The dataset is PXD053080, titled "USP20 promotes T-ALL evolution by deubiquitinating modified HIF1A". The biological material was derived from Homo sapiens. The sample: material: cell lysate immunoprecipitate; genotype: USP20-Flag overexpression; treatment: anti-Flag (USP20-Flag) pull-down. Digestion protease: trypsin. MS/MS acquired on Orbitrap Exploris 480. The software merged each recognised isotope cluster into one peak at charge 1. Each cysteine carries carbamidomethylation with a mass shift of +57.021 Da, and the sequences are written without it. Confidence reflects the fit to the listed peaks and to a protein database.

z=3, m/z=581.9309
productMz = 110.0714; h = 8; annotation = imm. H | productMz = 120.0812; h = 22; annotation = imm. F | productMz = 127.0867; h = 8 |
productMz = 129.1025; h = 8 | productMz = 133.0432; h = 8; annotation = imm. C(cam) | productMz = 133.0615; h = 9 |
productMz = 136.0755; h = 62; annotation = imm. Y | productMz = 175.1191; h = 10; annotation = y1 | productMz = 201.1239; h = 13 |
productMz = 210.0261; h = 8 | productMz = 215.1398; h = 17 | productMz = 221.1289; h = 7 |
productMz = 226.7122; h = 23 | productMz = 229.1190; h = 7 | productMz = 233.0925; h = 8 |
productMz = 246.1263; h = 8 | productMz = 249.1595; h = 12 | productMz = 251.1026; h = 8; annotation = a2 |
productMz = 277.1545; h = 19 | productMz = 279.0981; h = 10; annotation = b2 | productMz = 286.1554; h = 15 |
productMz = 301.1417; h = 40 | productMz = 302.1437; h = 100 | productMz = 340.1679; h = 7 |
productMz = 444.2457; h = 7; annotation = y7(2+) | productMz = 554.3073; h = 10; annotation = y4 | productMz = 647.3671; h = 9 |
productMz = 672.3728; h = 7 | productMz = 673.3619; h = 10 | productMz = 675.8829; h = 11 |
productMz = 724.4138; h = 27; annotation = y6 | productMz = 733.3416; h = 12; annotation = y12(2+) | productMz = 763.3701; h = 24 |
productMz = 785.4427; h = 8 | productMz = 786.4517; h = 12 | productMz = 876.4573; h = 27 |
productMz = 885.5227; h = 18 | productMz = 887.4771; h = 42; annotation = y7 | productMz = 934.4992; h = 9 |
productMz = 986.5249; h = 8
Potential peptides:
1. YDGFDCVYGLELHR [highly likely]
PTMs: only the fixed ones | Calculated monoisotopic mass: 1742.7723 Da | Precursor mass error: -0.8 ppm | Intensity explained: 33% | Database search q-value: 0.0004 | Source protein: Spindlin-3 (SPIN3, Q5JUX0) | Protein positions: 87-100 | Protein's organism: Homo sapiens | Neutral mass: 1742.771 Da